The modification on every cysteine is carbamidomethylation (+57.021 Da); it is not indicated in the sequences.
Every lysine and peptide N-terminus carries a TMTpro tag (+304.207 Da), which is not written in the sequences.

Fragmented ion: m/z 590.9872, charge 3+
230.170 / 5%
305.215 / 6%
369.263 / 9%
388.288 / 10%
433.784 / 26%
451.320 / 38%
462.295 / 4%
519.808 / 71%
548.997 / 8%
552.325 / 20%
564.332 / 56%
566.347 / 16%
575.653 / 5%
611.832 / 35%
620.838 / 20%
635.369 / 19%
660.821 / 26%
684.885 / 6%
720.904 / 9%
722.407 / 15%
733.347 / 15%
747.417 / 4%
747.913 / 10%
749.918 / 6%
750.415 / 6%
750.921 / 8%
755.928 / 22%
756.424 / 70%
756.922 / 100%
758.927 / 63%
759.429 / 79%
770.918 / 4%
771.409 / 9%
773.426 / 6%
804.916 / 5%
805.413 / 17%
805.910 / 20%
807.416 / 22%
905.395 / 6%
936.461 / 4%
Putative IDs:
1) KEGDS(+79.97)DK (secure, 99%)
Modifications: phosphorylation on S5
Explained intensity: 34%
Bond coverage: 6 of 6
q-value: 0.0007
Organism: Plasmodium falciparum
Fragment ions: 305.215 [tag ion], 369.263 [b1^2+], 433.784 [b2^2+], 451.320 [y1], 462.295 [b3^2+], 519.808 [b4^2+], 566.347 [y2], 611.832 [b6-H3PO4^2+], 635.369 [y3-H3PO4], 660.821 [b6^2+], 733.347 [y3], 807.416 [y5-H3PO4], 905.395 [y5], 936.461 [y6-H3PO4]

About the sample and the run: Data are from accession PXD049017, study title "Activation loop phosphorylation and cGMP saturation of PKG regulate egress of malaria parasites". In terms of species, the sample is from Plasmodium falciparum 3D7. The digesting enzyme was trypsin. Spectra from Orbitrap Eclipse, fragmentation method CID.